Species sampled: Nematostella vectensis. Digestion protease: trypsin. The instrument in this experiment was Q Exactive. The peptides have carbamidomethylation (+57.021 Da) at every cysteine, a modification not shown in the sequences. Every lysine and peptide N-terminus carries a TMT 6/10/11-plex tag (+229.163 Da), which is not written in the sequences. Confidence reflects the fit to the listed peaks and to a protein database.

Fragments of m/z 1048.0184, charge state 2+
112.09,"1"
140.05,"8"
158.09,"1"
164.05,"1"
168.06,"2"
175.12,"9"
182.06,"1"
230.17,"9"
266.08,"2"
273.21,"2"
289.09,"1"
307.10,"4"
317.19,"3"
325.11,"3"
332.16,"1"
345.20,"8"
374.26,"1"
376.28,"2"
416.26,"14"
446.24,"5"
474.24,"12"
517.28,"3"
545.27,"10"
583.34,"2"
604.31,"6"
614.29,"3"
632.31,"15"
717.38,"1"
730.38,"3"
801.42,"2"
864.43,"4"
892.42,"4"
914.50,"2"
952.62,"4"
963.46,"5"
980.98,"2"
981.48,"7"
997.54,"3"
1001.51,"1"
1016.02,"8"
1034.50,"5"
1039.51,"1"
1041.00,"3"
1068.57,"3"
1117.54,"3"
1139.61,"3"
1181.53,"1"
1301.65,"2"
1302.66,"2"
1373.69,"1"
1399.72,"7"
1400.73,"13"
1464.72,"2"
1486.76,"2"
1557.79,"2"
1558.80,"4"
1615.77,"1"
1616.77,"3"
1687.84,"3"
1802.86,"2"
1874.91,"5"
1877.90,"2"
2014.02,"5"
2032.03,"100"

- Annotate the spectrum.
  175.12  y1
317.19  y3
416.26  y4
730.38  y7
801.42  y8
914.50  y9
345.20  b1
474.24  b2
545.27  b3
632.31  b4
892.42  b6
963.46  b7
1034.50  b8
1181.53  b9
158.09  y1-NH3
997.54  y10-CH4SO
1068.57  y11-CH4SO
1139.61  y12-CH4SO
1399.72  y14-CH4SO
1486.76  y15-CH4SO
1557.79  y16-CH4SO
614.29  b4-H2O
1117.54  b9-CH4SO
1301.65  b11-CH4SO
1615.77  b14-CH4SO
446.24  a2
517.28  a3
604.31  a4
864.43  a6
1016.02  parent-CH4SO 2+
1039.51  parent-NH3 2+
332.16  int. PYA
112.09  Imm-R-NH3
230.17  tag ion
1302.66  b11-CH4SO M+1

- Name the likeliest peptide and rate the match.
  DEASPYAAM[Oxidation]LAAQDVAAR
Chance of being right: 0.99
Alternatives: none